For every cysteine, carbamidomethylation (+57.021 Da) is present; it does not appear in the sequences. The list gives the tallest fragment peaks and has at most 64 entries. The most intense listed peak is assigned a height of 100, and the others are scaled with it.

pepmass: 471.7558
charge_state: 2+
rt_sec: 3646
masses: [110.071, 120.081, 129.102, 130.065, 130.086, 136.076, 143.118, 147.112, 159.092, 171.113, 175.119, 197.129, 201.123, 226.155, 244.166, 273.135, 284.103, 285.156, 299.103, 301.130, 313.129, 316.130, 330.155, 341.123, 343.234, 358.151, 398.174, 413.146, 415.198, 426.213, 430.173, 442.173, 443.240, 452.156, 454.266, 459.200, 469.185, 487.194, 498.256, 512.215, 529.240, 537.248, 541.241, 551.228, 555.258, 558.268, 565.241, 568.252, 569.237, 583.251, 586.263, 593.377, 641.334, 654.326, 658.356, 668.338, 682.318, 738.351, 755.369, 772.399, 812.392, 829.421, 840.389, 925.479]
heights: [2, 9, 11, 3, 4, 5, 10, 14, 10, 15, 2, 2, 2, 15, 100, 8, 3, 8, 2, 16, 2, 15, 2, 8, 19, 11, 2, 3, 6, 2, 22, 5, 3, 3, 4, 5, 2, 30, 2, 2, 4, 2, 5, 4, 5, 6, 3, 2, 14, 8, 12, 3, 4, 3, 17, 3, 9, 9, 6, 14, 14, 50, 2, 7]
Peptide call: LGNWEVPK
Estimated confidence: 0.99
Modifications: none
Formula: C44H67N11O12
Calculated mass: 941.4971 Da
Error: -0.0 ppm
Explained intensity: 75%
Backbone bonds with an ion: 6 of 7
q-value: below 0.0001
Neutral mass: 941.497 Da
Stretches of unproven order: W4-E5
Marked peaks: 147.112 [y1], 244.166 [y2], 343.234 [y3], 658.356 [y5], 772.399 [y6], 829.421 [y7], 171.113 [b2], 285.156 [b3], 129.102 [y1-H2O], 130.086 [y1-NH3], 226.155 [y2-H2O], 454.266 [y4-H2O], 641.334 [y5-NH3], 755.369 [y6-NH3], 812.392 [y7-NH3], 583.251 [b5-NH3], 682.318 [b6-NH3], 143.118 [a2], 197.129 [internal VP], 273.135 [internal NW-CO], 301.130 [internal NW], 316.130 [internal WE], 358.151 [internal GNW], 415.198 [internal WEV], 430.173 [internal NWE], 487.194 [internal GNWE], 529.240 [internal NWEV], 159.092 [W immonium]

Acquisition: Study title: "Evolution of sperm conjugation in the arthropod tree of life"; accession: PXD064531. Conditions of this sample: organism: Cuerna striata; material: spermatostyles (pooled from several males); extract: SDS-PAGE gel slice, in-gel tryptic digest; fraction: gel slice 4. Protease for the digest: trypsin. MS/MS acquired on Orbitrap Fusion Lumos.